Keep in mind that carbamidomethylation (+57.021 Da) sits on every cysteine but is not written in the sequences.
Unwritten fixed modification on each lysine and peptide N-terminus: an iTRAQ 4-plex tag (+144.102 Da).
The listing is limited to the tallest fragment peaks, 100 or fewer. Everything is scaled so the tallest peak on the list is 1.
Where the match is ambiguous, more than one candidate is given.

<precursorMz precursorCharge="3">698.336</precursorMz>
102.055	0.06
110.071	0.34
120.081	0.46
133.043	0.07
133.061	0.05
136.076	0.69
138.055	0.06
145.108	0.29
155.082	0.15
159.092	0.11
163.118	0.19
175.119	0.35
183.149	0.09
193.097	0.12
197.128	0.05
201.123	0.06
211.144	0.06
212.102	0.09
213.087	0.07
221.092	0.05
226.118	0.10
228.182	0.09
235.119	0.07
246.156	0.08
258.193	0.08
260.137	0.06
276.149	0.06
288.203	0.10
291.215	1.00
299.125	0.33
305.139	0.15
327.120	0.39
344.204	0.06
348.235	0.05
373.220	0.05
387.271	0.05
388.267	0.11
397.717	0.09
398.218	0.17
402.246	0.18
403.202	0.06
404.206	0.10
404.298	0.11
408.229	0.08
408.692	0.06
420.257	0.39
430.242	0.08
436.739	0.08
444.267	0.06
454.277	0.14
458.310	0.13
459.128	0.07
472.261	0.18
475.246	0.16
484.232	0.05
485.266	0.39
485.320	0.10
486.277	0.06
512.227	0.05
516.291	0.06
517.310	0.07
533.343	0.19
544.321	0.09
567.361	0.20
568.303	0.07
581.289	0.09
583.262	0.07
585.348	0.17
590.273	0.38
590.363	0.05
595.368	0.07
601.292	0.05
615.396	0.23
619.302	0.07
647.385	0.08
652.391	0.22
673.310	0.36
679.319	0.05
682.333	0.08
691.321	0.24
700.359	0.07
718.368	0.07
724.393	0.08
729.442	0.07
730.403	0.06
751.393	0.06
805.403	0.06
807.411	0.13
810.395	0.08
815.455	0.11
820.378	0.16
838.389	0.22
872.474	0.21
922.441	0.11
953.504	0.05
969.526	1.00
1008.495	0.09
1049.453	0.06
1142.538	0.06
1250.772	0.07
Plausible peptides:
* CVADTFLGYDCNLEK [confident]
PTMs: only the fixed ones; Calculated monoisotopic mass: 2091.9849 Da; Explained intensity: 39%; Bonds covered: 14 of 14; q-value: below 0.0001; Protein: Disintegrin and metalloproteinase domain-containing protein 2 (Adam2, Q60718); Organism: Mus musculus; Order taken from the database: none
Peak labels: {"102.055": "imm. E", "120.081": "imm. F", "133.043": "imm. C(cam)", "136.076": "imm. Y", "145.108": "intact tag", "291.215": "y1", "305.139": "b1", "402.246": "y2-H2O", "404.206": "b2", "420.257": "y2", "475.246": "b3", "533.343": "y3", "590.273": "b4", "619.302": "y9-H2O 2+", "647.385": "y4", "673.310": "b5-H2O", "691.321": "b5", "807.411": "y5", "810.395": "a6", "820.378": "b6-H2O", "838.389": "b6", "922.441": "y6", "1008.495": "b8", "1142.538": "y8"}

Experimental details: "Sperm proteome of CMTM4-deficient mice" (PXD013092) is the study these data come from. Sample species: Mus musculus. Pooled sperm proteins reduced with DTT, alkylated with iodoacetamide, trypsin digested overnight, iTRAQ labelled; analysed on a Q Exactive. Experimental condition: material: sperm; itraq mix: Cmtm4 knockout and wild type. Protease: trypsin. These spectra were measured on Q Exactive.